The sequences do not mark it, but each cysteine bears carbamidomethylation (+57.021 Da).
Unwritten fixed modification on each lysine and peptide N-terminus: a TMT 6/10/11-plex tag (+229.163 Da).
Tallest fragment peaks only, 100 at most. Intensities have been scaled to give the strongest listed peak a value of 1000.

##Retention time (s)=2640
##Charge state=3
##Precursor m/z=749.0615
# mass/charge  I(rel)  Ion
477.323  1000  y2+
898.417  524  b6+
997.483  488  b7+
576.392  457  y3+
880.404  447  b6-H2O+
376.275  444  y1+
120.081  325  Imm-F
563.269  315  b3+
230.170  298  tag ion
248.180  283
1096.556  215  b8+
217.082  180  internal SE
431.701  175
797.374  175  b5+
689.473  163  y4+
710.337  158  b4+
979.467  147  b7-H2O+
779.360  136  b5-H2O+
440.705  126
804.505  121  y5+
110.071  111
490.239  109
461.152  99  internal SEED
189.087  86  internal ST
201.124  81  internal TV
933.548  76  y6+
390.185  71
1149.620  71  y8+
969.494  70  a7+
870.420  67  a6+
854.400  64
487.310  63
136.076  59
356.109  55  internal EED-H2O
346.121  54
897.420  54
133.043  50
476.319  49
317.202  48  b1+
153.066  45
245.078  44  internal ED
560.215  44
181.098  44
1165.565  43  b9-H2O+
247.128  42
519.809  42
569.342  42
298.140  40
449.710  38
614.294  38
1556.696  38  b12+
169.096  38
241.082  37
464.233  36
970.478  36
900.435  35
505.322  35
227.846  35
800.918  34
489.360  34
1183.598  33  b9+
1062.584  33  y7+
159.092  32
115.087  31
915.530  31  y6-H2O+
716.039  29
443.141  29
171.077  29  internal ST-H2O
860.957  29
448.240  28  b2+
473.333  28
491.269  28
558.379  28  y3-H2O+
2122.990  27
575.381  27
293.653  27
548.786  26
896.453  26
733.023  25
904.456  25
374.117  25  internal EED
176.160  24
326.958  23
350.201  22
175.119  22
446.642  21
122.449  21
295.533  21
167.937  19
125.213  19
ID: SMDFSTVVSEEDLVTK - very high, 99%
Modifications: only the fixed ones; Calculated mass: 2244.1601 Da; Error: +1.1 ppm; Intensity explained: 72%; Bond coverage: 15 of 15; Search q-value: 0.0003; Protein match: Retinol-binding protein 3 (RBP3, P10745); Peptide ends: one end was not made by the enzyme

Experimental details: Biological source: Homo sapiens. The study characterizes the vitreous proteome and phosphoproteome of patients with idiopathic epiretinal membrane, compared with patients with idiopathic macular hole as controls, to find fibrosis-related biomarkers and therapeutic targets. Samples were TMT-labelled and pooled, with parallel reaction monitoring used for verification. The sample: material: vitreous humor. Enzymatic digestion was performed using trypsin. How were the spectra acquired? On Orbitrap Exploris 480, using HCD.